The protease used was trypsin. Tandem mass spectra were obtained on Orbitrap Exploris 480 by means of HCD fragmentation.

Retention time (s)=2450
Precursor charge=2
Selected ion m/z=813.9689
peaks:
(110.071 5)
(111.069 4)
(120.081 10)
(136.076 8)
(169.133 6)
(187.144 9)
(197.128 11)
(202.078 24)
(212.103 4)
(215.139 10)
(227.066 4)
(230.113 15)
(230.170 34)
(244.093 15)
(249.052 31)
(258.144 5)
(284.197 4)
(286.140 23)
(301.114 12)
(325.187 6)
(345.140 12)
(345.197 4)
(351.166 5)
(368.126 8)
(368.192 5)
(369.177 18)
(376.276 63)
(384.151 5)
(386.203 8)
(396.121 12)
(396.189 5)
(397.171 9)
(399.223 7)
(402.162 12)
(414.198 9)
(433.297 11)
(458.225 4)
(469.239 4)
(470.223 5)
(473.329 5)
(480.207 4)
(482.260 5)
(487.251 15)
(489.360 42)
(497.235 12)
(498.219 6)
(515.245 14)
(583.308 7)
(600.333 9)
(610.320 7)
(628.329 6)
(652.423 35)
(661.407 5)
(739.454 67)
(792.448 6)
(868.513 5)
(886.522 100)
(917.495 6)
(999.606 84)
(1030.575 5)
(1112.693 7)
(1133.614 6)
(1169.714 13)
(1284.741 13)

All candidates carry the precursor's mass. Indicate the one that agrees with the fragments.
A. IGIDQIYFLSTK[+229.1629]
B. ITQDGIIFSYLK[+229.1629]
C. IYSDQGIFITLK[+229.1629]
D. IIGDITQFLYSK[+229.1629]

B; ITQDGIIFSYLK[+229.1629]. Compare the matched b and y ions: 3 for A, 13 for B, 2 for C and 5 for D.

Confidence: high, 99%
Assignments: imm(F) = 120.081; imm(Y) = 136.076; a2 = 187.144; b2-H2O = 197.128; internal TQ-H2O = 212.103; b2 = 215.139; internal TQ = 230.113; tag ion = 230.170; internal QD = 244.093; internal GII = 284.197; internal DGI = 286.140; internal QDG = 301.114; b3-H2O = 325.187; internal TQD = 345.140; y1 = 376.276; internal DGII = 399.223; internal TQDG = 402.162; internal QDGI = 414.198; b4 = 458.225; a5 = 487.251; y2 = 489.360; b5-H2O = 497.235; b5-NH3 = 498.219; b5 = 515.245; a6 = 600.333; b6-H2O = 610.320; b6 = 628.329; y3 = 652.423; y4 = 739.454; y5-H2O = 868.513; y5 = 886.522; y6 = 999.606; y7 = 1112.693; y8 = 1169.714; y9 = 1284.741